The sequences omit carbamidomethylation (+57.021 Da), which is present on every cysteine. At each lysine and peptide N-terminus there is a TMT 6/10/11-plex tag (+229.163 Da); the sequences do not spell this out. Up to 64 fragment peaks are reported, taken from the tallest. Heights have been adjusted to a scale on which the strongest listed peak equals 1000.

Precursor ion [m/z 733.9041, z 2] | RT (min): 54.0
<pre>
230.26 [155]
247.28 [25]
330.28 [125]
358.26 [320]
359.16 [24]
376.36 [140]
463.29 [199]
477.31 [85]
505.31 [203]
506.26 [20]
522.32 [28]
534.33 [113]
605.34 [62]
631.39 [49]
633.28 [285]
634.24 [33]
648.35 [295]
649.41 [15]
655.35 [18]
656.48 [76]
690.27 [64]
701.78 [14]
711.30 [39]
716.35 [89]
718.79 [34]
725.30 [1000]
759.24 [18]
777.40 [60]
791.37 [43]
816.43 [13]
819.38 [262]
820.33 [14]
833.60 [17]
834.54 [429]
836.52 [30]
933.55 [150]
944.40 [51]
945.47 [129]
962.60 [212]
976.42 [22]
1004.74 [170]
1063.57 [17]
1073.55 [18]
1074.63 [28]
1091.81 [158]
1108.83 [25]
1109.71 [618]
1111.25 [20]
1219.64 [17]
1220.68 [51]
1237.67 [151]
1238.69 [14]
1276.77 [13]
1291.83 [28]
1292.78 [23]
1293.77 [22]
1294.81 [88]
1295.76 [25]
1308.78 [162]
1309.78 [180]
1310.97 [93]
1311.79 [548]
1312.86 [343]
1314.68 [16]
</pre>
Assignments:
a1	330.28
b1	358.26
b1 isotope	359.16
y1	376.36
y2	463.29
a2	477.31
b2	505.31
b2 isotope	506.26
y3	534.33
a3	605.34
y4-NH3	631.39
b3	633.28
b3 isotope	634.24
y4	648.35
y4 isotope	649.41
b4	690.27
precursor-H2O++	725.30
y5	777.40
b5	819.38
b5 isotope	820.33
y6	834.54
b6	933.55
y7-NH3	945.47
y7	962.60
b7	1004.74
b8-H2O	1073.55
b8-NH3	1074.63
b8 or y8-H2O	1091.81
y8	1109.71
Match: QFQGENASK
Match probability: 0.99
Modifications: only the fixed ones
Elemental formula: C58[13C]8H105N15[15N]2O20
Mass error: +0.4 ppm
Share of listed intensity explained: 68%
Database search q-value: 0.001
Observed mass: 1465.794 Da

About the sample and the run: Taxon: Paratrimastix pyriformis. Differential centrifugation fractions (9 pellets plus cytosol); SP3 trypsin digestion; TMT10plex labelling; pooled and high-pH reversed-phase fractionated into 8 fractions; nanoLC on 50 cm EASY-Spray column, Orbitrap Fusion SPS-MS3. Sample details: material: cells; tmt channels: differential centrifugation subcellular fractions (LOPIT). Cleaved with trypsin. Mass spectrometer: Orbitrap Fusion. Fragmentation method: CID. Low-resolution MS/MS; allow 0.5 m/z on fragment masses.